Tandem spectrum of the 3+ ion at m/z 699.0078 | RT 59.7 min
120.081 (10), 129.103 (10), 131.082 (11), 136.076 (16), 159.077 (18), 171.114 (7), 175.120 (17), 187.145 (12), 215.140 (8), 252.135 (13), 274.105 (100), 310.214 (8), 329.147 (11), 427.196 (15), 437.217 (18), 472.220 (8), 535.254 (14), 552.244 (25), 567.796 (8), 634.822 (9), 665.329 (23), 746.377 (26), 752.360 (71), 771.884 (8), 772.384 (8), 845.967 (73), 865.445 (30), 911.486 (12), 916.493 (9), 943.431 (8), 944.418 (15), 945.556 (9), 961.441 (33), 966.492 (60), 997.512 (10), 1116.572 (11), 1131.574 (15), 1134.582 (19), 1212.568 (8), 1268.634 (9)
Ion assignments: 175.12 -> y1 +R | 437.22 -> y3 +FD | 552.24 -> y4 +D | 665.33 -> y5 +L | 752.36 -> y6 +S | 865.45 -> y7 +I | 966.49 -> y8 +T | 1134.58 -> y10 +PA | 567.80 -> y10^2 | 171.11 -> b2 +IG | 535.25 -> b5 +SYN | 961.44 -> b9 | 1116.57 -> y10-H2O | 771.88 -> y14-H2O^2 | 943.43 -> b9-H2O | 944.42 -> b9-NH3 | 1212.57 -> b12-H2O | 187.15 -> int(TI-CO) | 215.14 -> int(TI) | 427.20 -> int(NPNT) | 120.08 -> immonium F | 136.08 -> immonium Y | 772.38 -> y14-H2O^2+i
Best candidate: IGSYNPNTNPATISLDFDR
P(correct): 0.99
Calculated mass: 2094.0018 Da
Mass error: -0.1 ppm
Matched intensity: 56%
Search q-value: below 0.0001
Order taken from the database: I1-G2, S3-N5, P6-N9, P10-A11, F17-D18

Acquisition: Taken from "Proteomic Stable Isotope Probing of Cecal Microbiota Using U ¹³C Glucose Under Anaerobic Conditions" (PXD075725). Sample conditions: organism: mouse cecal microbiota; treatment: 100% U-13C glucose labelling; medium: deoxygenated M9 medium with 0.3 g/L sodium thioglycolate; setting: anaerobic incubation. Protease used: trypsin. The mass spectrometer used was Orbitrap Fusion Lumos, with HCD as the fragmentation method.